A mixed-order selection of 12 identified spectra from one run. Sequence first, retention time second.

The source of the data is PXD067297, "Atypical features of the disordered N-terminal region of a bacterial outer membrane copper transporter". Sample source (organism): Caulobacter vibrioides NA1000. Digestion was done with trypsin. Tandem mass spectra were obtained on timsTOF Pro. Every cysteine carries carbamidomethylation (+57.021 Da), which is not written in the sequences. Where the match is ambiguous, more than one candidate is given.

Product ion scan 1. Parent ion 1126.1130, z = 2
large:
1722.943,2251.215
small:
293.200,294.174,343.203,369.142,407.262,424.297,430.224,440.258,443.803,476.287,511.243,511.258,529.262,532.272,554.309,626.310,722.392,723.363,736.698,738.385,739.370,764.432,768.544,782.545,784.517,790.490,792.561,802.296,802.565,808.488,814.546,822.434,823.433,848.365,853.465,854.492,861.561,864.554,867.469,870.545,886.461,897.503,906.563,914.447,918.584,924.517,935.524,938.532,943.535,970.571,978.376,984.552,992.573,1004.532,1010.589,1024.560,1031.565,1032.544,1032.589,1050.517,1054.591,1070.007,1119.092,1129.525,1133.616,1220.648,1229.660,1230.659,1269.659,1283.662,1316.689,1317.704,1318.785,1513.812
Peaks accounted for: 343.203 is y3 +PAR, 440.258 is y4 +P, 554.309 is y5 +N, 738.385 is y7 +PS, 1031.565 is y10 +PPV, 1229.660 is y12 +PT, 1316.689 is y13 +S, 1722.943 is y17, 897.503 is y18^2 +A, 529.262 is b5, 626.310 is b6 +P, 723.363 is b7 +P, 822.434 is b8 +V, 935.524 is b9 +I, 1220.648 is b12 +SPT, 1317.704 is b13 +P, 1513.812 is b15 +PV, 853.465 is y17-17^2, 511.258 is b5-18, 1004.532 is b10-18, 407.262 is int. PPVI, 1230.659 is y12 iso1
Suggested sequence: VEQTAPPVISPTPPVPSNPPAR, 0.99
Recorded at 33.6 min

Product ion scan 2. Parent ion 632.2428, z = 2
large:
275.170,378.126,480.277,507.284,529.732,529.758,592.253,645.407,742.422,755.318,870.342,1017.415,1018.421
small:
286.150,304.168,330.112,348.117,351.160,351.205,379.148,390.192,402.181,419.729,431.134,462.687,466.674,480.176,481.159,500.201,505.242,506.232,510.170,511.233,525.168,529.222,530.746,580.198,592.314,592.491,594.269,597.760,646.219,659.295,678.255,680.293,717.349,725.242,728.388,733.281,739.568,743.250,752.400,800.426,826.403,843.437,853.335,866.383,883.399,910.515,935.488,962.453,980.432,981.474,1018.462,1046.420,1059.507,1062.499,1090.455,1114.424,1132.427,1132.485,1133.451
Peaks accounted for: 275.170 is y2 +QK, 390.192 is y3 +D, 592.253 is y5 +SD, 755.318 is y6 +Y, 870.342 is y7 +D, 1017.415 is y8 +F, 1132.427 is y9 +D, 500.201 is y8-18^2, 1114.424 is y9-18, 378.126 is int. DFD, 1018.421 is y8 iso1
Suggested sequence: MDFDYSDDQK, 0.99
Recorded at 24.2 min

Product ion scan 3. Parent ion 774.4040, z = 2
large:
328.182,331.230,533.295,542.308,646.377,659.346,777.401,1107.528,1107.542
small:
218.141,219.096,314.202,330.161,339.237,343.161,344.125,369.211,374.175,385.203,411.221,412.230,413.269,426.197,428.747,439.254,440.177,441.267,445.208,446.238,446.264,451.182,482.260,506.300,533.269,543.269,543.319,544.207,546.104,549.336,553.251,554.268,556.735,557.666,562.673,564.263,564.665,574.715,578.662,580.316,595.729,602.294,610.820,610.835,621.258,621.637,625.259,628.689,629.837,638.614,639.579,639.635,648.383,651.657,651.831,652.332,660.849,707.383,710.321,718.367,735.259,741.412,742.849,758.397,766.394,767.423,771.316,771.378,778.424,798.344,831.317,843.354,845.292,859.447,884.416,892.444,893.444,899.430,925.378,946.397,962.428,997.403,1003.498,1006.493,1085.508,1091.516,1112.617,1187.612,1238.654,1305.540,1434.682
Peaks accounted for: 331.230 is y3 +ALK, 446.264 is y4 +D, 533.295 is y5 +S, 646.377 is y6 +L, 777.401 is y7 +M, 892.444 is y8 +D, 1006.493 is y9 +N, 1107.528 is y10 +T, 554.268 is y10^2, 610.820 is y11^2 +I, 1434.682 is y13 +DV, 328.182 is b3 +LDV, 441.267 is b4 +I, 542.308 is b5 +T, 771.378 is b7 +ND, 314.202 is y3-17, 602.294 is y11-17^2, 651.831 is y12-17^2, 884.416 is b8-18, 1085.508 is b10-17, 652.332 is y12-17^2 iso1
Suggested sequence: LDVITNDMLSDALK, 0.99
Recorded at 49.2 min

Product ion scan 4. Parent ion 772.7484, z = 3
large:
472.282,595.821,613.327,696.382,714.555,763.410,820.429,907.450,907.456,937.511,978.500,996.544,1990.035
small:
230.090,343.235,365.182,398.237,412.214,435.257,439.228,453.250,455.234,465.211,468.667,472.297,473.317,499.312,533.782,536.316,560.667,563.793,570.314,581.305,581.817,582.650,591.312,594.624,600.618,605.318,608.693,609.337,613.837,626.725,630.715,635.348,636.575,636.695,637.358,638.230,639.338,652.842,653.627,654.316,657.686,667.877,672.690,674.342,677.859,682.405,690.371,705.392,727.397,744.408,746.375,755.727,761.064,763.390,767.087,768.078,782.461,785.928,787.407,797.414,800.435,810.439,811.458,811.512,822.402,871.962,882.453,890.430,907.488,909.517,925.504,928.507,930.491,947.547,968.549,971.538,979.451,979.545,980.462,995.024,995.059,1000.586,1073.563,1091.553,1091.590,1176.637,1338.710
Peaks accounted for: 472.282 is y4, 635.348 is y5 +Y, 763.410 is y6 +Q, 820.429 is y7 +G, 907.456 is y8 +S, 978.500 is y9 +A, 1091.590 is y10 +I, 937.511 is y18^2, 727.397 is b8, 925.504 is b10 +PT, 996.544 is b11 +A, 613.327 is b13^2 +QT, 705.392 is b15^2 +IA, 746.375 is y6-17, 890.430 is y8-17, 1073.563 is y10-18, 928.507 is y18-18^2, 581.305 is b7-18, 907.488 is b10-18, 696.382 is b15-18^2, 968.549 is a11, 767.087 is parent-17^3, 398.237 is int. KPTA
Suggested sequence: GASINGVKPTAQTIASGQYPLSR, 0.99
Recorded at 30.1 min

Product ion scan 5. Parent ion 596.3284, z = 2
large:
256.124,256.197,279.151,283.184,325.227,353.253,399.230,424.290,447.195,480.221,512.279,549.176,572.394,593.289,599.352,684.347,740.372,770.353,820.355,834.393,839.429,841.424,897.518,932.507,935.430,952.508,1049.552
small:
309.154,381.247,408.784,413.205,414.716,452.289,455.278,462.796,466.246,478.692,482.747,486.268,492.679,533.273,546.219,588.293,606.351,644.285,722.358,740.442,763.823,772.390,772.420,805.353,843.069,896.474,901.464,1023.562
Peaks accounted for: 480.221 is y4, 593.289 is y5 +L, 740.372 is y6 +F, 839.429 is y7 +V, 952.508 is y8 +L, 1023.562 is y9 +A, 512.279 is y9^2, 452.289 is b5, 599.352 is b6 +F, 722.358 is y6-18, 896.474 is b9-18, 424.290 is a5, 381.247 is int. PALV
Suggested sequence: APALVFLSDMK, 0.99
Recorded at 49.7 min

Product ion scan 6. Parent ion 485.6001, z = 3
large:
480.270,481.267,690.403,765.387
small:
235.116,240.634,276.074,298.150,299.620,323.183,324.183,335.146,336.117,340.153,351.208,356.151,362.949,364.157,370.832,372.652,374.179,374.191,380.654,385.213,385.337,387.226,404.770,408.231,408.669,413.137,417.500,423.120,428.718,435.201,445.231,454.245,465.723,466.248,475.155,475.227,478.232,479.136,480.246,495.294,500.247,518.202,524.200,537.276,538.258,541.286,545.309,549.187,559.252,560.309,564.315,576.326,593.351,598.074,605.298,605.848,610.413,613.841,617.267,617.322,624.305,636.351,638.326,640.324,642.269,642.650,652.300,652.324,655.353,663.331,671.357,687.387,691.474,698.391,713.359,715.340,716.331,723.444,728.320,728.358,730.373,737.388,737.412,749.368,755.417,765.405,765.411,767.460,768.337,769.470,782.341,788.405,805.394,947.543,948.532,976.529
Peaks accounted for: 480.270 is y4, 240.634 is y4^2, 593.351 is y5 +L, 690.403 is y6 +P, 613.841 is y11^2, 671.357 is y12^2 +D, 385.213 is b3 +LDR, 636.351 is b6 +PPG, 765.387 is b7 +E, 576.326 is y5-17, 374.191 is b7-18^2, 478.232 is int. PPGEP
Suggested sequence: LDRPPGEPLPHAR, 0.99
Recorded at 19.8 min

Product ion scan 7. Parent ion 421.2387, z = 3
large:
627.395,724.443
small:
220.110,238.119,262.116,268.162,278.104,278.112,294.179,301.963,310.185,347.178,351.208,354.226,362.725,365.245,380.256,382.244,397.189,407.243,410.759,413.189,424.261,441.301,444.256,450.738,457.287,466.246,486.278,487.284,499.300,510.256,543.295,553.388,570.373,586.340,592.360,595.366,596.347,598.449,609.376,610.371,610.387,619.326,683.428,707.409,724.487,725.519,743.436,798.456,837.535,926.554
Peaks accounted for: 457.287 is y4, 570.373 is y5 +I, 627.395 is y6 +G, 724.443 is y7 +P, 362.725 is y7^2, 837.535 is y8 +L, 278.112 is b3 +YGG, 610.371 is y6-17, 707.409 is y7-17, 410.759 is y8-17^2, 262.116 is int. GGF, 268.162 is int. LPG
Suggested sequence: YGGFLPGIRPGK, 0.99
Recorded at 32.0 min

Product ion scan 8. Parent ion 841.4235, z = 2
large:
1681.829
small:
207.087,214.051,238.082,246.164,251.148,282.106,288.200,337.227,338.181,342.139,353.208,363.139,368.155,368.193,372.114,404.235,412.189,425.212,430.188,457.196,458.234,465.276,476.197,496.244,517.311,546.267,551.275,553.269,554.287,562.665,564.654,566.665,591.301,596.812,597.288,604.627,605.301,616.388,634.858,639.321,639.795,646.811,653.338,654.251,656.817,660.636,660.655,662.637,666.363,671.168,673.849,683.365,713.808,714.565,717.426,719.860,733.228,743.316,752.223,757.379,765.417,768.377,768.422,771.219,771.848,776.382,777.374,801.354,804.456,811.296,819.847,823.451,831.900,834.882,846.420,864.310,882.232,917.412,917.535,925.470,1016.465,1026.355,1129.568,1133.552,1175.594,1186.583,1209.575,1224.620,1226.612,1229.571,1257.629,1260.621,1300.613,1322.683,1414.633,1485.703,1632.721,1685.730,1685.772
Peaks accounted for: 458.234 is y4, 757.379 is y7 +GLE, 917.412 is y8 +C, 1016.465 is y9 +V, 1129.568 is y10 +L, 1186.583 is y11 +G, 1257.629 is y12 +A, 338.181 is b3 +SHL, 425.212 is b4 +S, 496.244 is b5 +A, 553.269 is b6 +G, 666.363 is b7 +L, 765.417 is b8 +V, 925.470 is b9 +C, 1224.620 is b12 +GLE, 207.087 is b2-18, 1681.829 is parent
Suggested sequence: SHLSAGLVCGLEPADR, 0.99
Recorded at 30.4 min

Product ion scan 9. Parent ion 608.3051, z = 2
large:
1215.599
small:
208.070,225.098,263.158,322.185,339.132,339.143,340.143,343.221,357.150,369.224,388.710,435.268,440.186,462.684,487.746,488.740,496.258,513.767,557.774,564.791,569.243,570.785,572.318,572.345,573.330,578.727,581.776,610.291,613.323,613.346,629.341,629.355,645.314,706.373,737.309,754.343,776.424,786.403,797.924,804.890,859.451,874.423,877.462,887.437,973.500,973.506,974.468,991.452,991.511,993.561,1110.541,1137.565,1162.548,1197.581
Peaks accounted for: 322.185 is y2 +FR, 435.268 is y3 +L, 629.355 is y5 +GH, 776.424 is y6 +F, 388.710 is y6^2, 877.462 is y7 +T, 991.511 is y8 +N, 496.258 is y8^2, 564.791 is y9^2 +H, 225.098 is b2 +SH, 339.143 is b3 +N, 440.186 is b4 +T, 859.451 is y7-18, 973.500 is y8-18, 974.468 is y8-17, 487.746 is y8-17^2, 1110.541 is y9-18, 569.243 is b5-18, 1215.599 is parent
Suggested sequence: SHNTFGHLFR, 0.99
Recorded at 24.9 min

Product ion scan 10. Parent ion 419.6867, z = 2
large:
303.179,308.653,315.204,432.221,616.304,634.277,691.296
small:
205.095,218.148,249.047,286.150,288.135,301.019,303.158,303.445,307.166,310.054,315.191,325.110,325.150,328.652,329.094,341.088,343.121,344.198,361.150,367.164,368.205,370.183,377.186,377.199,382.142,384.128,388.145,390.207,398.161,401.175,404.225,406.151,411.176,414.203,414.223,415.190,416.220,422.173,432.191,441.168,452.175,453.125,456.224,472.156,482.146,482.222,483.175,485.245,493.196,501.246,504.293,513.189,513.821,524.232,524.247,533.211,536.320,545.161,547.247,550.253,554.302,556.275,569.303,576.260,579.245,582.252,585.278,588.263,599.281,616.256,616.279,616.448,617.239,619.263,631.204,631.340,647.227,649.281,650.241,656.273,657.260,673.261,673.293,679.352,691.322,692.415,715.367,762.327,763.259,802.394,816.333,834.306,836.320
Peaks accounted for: 303.179 is y2 +QR, 432.221 is y3 +E, 547.247 is y4 +D, 634.277 is y5 +S, 691.296 is y6 +G, 205.095 is b2 +FG, 286.150 is y2-17, 414.203 is y3-18, 415.190 is y3-17, 616.279 is y5-18, 673.293 is y6-18, 647.227 is b6-17, 411.176 is parent-17^2
Suggested sequence: FGSDEQR, 0.98
Recorded at 13.2 min

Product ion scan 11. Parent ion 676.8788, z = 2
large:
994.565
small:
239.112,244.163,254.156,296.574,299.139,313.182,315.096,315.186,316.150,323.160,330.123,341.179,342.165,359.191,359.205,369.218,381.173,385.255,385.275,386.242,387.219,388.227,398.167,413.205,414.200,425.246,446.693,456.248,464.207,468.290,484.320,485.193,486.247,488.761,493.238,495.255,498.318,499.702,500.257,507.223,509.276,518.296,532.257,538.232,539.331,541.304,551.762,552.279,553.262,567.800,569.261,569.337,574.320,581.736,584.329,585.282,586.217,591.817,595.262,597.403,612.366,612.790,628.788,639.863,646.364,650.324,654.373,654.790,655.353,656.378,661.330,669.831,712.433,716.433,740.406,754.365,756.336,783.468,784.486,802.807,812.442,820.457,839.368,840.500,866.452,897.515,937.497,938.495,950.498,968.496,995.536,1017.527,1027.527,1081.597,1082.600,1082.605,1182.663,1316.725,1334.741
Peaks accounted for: 385.255 is y3 +PLR, 484.320 is y4 +V, 597.403 is y5 +L, 712.433 is y6 +D, 783.468 is y7 +A, 840.500 is y8 +G, 897.515 is y9 +G, 994.565 is y10 +P, 1081.597 is y11 +S, 541.304 is y11^2, 1182.663 is y12 +T, 591.817 is y12^2, 359.191 is b4, 456.248 is b5 +P, 968.496 is b11, 639.863 is y13-17^2, 341.179 is b4-18, 495.255 is b6-18, 552.279 is b7-18, 950.498 is b11-18, 244.163 is a3, 398.167 is int. PGGAD
Suggested sequence: GLTSPGGADLVPLR, 0.99
Recorded at 38.2 min

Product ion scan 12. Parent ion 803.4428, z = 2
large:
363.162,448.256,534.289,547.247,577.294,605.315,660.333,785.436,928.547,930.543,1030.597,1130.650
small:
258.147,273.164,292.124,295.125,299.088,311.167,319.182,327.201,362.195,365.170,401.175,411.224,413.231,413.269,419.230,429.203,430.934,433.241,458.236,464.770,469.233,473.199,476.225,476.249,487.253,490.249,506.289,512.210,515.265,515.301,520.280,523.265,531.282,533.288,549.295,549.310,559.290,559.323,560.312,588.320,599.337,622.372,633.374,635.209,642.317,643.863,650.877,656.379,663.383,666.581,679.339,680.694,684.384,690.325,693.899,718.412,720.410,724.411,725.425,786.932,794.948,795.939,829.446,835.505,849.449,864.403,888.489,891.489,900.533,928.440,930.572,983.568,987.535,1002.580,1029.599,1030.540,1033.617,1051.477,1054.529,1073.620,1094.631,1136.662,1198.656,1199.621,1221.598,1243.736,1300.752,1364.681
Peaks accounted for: 433.241 is y5, 534.289 is y6 +T, 605.315 is y7 +A, 718.412 is y8 +L, 928.547 is y10 +PL, 464.770 is y10^2, 1029.599 is y11 +T, 515.301 is y11^2, 1130.650 is y12 +T, 1243.736 is y13 +L, 622.372 is y13^2, 1300.752 is y14 +G, 650.877 is y14^2, 724.411 is y15^2 +F, 363.162 is b4, 476.249 is b5 +L, 577.294 is b6 +T, 888.489 is b9 +TPL, 258.147 is y3-17, 506.289 is y11-18^2, 458.236 is b5-18, 559.290 is b6-18, 660.333 is b7-18, 983.568 is b10-18, 448.256 is a5, 794.948 is parent-17^2, 419.230 is int. FGLT
Suggested sequence: SAFGLTTPLLATASGAK, 0.99
Recorded at 49.9 min